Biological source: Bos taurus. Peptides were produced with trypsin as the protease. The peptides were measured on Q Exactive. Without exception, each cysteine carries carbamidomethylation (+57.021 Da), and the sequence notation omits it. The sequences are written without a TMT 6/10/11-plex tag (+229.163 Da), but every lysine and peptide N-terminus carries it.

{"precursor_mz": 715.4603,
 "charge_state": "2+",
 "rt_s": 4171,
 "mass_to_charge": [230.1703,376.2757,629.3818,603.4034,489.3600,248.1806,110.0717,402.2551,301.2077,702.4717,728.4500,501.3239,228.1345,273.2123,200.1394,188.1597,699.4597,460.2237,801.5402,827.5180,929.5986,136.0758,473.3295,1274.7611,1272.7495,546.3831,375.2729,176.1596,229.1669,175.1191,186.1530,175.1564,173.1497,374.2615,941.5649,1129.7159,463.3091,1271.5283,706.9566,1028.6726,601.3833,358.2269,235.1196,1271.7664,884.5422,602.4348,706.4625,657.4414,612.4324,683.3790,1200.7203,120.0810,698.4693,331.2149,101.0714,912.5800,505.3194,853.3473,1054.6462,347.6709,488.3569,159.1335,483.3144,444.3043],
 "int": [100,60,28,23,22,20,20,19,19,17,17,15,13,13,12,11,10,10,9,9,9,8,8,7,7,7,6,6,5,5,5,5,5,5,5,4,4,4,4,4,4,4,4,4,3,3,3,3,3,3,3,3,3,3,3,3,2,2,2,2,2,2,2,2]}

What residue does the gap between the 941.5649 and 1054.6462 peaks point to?
Here the gap is 113.0813, a match for leucine or isoleucine (L/I) with its residue mass of 113.0841.

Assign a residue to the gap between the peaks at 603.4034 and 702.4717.
The spacing comes out at 99.0683. That corresponds to valine (V), residue mass 99.0684.

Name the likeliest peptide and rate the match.
ATVQVVGGLK
Confidence in the match: 99%
Next best: -

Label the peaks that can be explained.
mz,ion
376.2757,y1
489.3600,y2
546.3831,y3
603.4034,y4
702.4717,y5
801.5402,y6
929.5986,y7
1028.6726,y8
1129.7159,y9
301.2077,b1
402.2551,b2
501.3239,b3
629.3818,b4
728.4500,b5
827.5180,b6
884.5422,b7
941.5649,b8
1054.6462,b9
912.5800,y7-NH3
483.3144,b3-H2O
273.2123,a1
374.2615,a2
473.3295,a3
601.3833,a4
706.4625,precursor-H2O++
200.1394,int. VQ-CO
228.1345,int. VQ
101.0714,imm(Q)
230.1703,whole tag

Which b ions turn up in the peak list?
b1, b2, b3, b4, b5, b6, b7, b8 and b9.

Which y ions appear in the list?
y1, y2, y3, y4, y5, y6, y7, y8 and y9.

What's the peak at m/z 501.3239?
The identity of the m/z 501.3239 peak is b3: the first 3 residues (ATV), charge 1+.

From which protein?
Kininogen-2 (KNG2, P01045), residues 304 to 313.